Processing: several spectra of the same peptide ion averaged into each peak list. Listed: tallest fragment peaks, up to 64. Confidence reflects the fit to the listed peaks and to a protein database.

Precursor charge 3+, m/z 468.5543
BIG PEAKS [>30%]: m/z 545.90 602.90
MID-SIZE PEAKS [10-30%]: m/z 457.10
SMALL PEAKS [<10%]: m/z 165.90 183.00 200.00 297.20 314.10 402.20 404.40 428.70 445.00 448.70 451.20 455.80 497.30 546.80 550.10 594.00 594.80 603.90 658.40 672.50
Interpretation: AQNPWKEC(cam)NTR, probability 99%
PTMs: carbamidomethylation on C8; Calculated monoisotopic mass: 1402.6412 Da; Bond coverage: 2 of 10; Protein's organism: Escherichia coli; Residues the ladder does not order: A1-Q2, P4-R11
Identified fragments: 183.00 = b2-NH3 | 200.00 = b2 | 314.10 = b3 | 402.20 = y9+++ | 545.90 = y8++ | 602.90 = y9++

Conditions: This sample is of Escherichia coli origin. Fragment ions were generated by CID. MS2 resolution: low (0.5 m/z tolerance).